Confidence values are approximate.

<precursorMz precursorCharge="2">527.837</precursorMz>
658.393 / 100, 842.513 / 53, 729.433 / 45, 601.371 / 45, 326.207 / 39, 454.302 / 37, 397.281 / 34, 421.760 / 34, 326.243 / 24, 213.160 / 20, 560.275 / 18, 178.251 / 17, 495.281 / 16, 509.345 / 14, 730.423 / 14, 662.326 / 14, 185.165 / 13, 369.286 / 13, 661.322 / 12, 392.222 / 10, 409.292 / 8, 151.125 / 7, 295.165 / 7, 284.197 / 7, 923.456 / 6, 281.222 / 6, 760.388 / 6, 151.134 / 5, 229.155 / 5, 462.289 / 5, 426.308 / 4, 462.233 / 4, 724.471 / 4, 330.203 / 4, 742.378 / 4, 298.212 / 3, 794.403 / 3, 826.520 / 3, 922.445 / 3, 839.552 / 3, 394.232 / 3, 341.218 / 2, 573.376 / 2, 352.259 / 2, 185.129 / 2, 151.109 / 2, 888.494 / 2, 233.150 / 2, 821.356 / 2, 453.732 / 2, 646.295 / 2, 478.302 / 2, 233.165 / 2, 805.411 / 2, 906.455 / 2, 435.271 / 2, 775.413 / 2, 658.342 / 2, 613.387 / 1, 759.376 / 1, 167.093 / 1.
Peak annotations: 229.16 -> y2 | 326.21 -> y3 | 658.39 -> y6 | 729.43 -> y7 | 842.51 -> y8 | 421.76 -> y8 2+ | 478.30 -> y9 2+ | 213.16 -> b2 | 326.24 -> b3 | 397.28 -> b4 | 454.30 -> b5 | 601.37 -> b6 | 826.52 -> b8 | 462.29 -> b9 2+ | 185.17 -> a2 | 369.29 -> a4 | 426.31 -> a5 | 573.38 -> a6 | 185.13 -> int LA | 298.21 -> int LLA
Candidate sequences: {"VLLAGFKPPL": 0.99}
Modified residues: none | Monoisotopic mass: 1053.6587 Da | Intensity explained: 68% | Cleavages seen: 9 of 9 | Protein match: RING finger protein 17 (RNF17, Q9BXT8) | Location: 1546-1555 | Species: Homo sapiens | Order not shown by the fragments: none

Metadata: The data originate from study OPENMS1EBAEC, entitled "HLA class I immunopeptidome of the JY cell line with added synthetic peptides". The sample was obtained from Homo sapiens. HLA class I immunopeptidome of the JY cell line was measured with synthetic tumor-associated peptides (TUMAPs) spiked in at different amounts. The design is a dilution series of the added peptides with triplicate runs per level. Conditions of this sample: strain: JY cell line. Enzyme field: none; sample not digested. Fragmentation type: CID.